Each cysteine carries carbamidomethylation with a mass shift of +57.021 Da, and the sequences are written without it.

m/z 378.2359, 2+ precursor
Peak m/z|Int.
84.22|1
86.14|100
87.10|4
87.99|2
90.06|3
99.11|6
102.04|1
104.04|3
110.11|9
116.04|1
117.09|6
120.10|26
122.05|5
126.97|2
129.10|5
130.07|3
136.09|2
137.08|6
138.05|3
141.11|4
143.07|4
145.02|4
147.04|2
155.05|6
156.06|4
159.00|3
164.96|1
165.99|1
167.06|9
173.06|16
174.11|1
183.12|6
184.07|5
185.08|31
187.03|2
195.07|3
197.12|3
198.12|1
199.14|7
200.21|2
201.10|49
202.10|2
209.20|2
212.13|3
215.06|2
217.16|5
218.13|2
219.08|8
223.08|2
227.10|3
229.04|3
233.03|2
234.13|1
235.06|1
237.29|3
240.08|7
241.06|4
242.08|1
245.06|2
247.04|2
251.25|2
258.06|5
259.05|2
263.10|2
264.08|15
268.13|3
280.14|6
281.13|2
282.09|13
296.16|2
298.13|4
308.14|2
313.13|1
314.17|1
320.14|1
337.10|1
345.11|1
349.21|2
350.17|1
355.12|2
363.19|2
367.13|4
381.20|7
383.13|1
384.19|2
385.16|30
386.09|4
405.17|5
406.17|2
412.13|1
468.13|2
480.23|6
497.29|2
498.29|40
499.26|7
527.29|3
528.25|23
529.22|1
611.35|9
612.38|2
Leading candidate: GSLLSLR[Label:13C(6)15N(4)] 0.99
Modifications: a heavy SILAC label on R7; Chemical formula: C26[13C]6H60N6[15N]4O10; Mass error: -0.5 ppm; Source protein: Speckle targeted PIP5K1A-regulated poly(A) polymerase (TUT1, Q9H6E5); Position in protein: 509-515; Organism: Homo sapiens; Precursor neutral mass: 754.457 Da
What each peak is:
86.14,imm. L/I
117.09,a2
126.97,b2-H2O
145.02,b2
167.06,y1-H2O
185.08,y1
240.08,b3-H2O
258.06,b3
298.13,y2
385.16,y3
386.09,y3+i
480.23,y4-H2O
498.29,y4
499.26,y4+i
611.35,y5
612.38,y5+i

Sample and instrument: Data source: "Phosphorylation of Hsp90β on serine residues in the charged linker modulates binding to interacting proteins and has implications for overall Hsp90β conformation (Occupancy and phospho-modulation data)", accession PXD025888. The sample originates from Homo sapiens. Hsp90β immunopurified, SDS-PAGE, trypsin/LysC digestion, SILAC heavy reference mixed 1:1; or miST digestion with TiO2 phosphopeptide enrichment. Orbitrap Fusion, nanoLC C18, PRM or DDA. Run on Orbitrap Fusion. The fragment scans are low resolution (about ±0.5 m/z).